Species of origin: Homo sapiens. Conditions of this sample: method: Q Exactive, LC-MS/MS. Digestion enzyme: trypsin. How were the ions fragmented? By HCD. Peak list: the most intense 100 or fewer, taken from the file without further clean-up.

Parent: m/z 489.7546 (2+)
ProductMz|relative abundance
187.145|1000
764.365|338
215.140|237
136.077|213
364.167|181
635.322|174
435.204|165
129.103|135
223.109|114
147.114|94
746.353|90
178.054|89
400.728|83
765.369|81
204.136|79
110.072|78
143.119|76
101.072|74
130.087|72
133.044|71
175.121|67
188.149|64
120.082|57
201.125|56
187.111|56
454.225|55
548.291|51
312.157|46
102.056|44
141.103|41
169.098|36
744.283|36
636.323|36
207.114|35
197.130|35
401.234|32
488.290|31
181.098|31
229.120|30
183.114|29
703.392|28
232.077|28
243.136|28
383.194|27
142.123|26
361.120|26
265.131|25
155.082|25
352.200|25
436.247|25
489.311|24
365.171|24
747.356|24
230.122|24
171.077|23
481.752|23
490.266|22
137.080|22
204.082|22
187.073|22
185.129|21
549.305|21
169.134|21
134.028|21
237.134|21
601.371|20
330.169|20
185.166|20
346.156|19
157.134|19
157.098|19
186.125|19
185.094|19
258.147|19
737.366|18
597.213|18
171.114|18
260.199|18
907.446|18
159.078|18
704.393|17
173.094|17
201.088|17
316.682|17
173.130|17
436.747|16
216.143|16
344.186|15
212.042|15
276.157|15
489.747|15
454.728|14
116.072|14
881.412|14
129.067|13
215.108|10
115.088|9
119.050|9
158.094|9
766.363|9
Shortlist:
1. TLQ[Deamidated]SLAC[Carbamidomethyl]GK (0.99)
Formula: C40H71N11O15S
Calculated mass: 977.4852 Da
Precursor error: +9.7 ppm
Intensity explained: 61%
Backbone bonds with an ion: 7 of 8
Explained peaks:
147.114: y1
204.136: y2
364.167: y3
435.204: y4
548.291: y5
635.322: y6
764.365: y7
215.140: b2
344.186: b3
129.103: y1-H2O
130.087: y1-NH3
186.125: y2-H2O
187.111: y2-NH3
346.156: y3-H2O
746.353: y7-H2O
197.130: b2-H2O
187.145: a2
157.134: int(LA-CO)
173.130: int(SL-CO)
183.114: int(SL-H2O)
185.129: int(LA)
201.125: int(SL)
204.082: int(AC[Carbamidomethyl]-CO)
232.077: int(AC[Carbamidomethyl])
243.136: int(LQ[Deamidated])
312.157: int(LQ[Deamidated]S-H2O)
330.169: int(LQ[Deamidated]S)
133.044: Imm-C(cam)
188.149: a2 13C
216.143: b2 13C
365.171: y3 13C
636.323: y6 13C
747.356: y7-H2O 13C
765.369: y7 13C